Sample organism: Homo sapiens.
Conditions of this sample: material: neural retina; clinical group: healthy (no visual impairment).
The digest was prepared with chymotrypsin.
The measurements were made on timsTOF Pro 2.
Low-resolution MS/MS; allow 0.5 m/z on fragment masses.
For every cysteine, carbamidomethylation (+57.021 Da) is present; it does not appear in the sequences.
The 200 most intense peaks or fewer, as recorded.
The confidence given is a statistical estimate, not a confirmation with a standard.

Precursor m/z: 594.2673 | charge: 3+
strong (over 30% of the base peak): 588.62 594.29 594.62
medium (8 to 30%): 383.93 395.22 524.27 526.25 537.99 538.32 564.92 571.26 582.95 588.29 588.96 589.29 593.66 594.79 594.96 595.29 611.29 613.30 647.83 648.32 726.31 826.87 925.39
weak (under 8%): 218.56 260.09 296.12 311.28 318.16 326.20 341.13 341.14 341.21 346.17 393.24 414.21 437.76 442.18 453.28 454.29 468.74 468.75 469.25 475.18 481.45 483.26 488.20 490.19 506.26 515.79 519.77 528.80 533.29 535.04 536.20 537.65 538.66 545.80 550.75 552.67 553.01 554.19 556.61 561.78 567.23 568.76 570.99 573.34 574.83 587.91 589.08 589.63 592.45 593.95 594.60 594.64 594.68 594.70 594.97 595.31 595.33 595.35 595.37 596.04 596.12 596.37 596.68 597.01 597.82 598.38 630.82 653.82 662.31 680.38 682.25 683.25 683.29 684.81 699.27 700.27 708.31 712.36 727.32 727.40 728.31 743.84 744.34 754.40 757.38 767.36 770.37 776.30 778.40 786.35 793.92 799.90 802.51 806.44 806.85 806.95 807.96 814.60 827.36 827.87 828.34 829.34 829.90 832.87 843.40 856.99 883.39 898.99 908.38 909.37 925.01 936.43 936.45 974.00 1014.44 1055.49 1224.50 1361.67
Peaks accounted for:
  395.22 y3 +TKM[Oxidation]
  524.27 y4 +E
  611.29 y5 +S
  726.31 y6 +D
  936.43 y8 +PI
  468.75 y8²⁺
  647.83 y11²⁺ +TEK
  826.87 y14²⁺ +DNE
  588.29 b5
  1055.49 b9
  506.26 y4-H2O
  708.31 y6-H2O
  341.14 b3-NH3
  571.26 b5-NH3
  699.27 b6-H2O
  925.39 b8-NH3
  588.62 p-H2O³⁺
  727.32 y6 iso1
Best candidate: QDNETEKPIDSETKM[Oxidation], 99%
Mods: oxidation on M15; Chemical formula: C71H117N19O32S; Precursor error: -1.8 ppm; Intensity explained: 26%; Bond coverage: 8 of 14; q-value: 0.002; Taxon: Homo sapiens; Observed mass: 1779.780 Da; Residues whose order the peaks leave open: D2-E4, E6-K7, P8-I9, T13-M15